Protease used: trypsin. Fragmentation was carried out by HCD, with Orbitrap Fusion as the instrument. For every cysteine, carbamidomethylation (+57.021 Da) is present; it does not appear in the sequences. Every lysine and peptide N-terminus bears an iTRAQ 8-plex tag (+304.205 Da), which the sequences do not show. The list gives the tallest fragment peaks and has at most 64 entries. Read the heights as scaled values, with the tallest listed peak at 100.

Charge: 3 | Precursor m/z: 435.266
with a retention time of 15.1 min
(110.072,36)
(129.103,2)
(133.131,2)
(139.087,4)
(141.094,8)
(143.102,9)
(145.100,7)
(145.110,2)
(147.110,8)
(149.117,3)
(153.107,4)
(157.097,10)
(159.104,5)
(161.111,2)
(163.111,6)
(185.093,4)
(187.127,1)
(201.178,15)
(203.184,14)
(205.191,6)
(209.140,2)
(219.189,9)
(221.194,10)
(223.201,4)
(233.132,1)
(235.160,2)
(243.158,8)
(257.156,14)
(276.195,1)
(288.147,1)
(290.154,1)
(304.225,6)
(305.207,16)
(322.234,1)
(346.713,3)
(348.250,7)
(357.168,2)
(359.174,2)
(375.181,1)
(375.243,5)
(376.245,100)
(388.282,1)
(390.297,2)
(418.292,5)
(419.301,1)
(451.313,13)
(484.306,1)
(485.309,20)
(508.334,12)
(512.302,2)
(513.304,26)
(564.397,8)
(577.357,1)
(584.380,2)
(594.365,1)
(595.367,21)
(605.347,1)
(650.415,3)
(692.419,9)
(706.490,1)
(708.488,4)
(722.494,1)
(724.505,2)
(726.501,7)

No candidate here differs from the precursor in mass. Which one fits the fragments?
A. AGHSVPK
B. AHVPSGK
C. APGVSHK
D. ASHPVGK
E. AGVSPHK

Candidate B. Count of matched b and y ions: 2 for A, 8 for B, 2 for C, 3 for D and 2 for E.

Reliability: 99%
Matched peaks:
110.07 imm. H
257.16 b2^2
346.71 y4^2
348.25 a1
376.25 b1
451.31 y1
485.31 a2
508.33 y2
513.30 b2
577.36 y3-H2O
584.38 a3
594.37 b3-H2O
595.37 y3
692.42 y4